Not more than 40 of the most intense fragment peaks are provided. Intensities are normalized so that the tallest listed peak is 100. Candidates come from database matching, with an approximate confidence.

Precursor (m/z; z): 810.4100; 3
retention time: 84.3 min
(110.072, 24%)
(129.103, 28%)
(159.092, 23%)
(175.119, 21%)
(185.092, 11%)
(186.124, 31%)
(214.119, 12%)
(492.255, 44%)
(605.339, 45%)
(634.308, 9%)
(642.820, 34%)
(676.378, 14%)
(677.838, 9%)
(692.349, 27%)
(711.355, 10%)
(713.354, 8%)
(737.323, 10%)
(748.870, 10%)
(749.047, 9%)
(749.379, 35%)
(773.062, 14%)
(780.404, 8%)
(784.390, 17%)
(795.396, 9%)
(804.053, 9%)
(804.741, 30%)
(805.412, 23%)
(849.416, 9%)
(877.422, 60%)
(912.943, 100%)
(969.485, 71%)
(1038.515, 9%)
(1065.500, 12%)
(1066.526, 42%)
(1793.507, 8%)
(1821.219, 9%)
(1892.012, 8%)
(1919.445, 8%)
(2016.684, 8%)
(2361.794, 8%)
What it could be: {"[Acetyl]-AALGHLAGEAAAAPGPGTPC[Carbamidomethyl]ASRGAR": "90%"}
Molecular formula: C101H165N35O33S
Error: +2.1 ppm
From protein: UPF0488 protein C8orf33 (C8orf33, Q9H7E9)
Precursor neutral mass: 2428.208 Da
Matched peaks: y20++ 912.943 | y21++ 969.485 | y19++ 877.422 | b6 605.339 | b5 492.255 | y23++ 1066.526 | prec-NH3+++ 804.741 | imm. H 110.072 | y1 175.119 | y17++ 784.390 | b7 676.378 | int AAA 214.119 | b2 185.092 | y16++ 748.870 | y23+++ 711.355 | y24+++ 749.047 | y14++ 677.838 | y15++ 713.354

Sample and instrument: The sample under study is from Homo sapiens. Sample details: strain: K562; material: cytoplasmic fraction; extract: total protein; method: nanoLC-MS/MS Q Exactive Plus, data-dependent. Digestion: trypsin. Fragmented using HCD.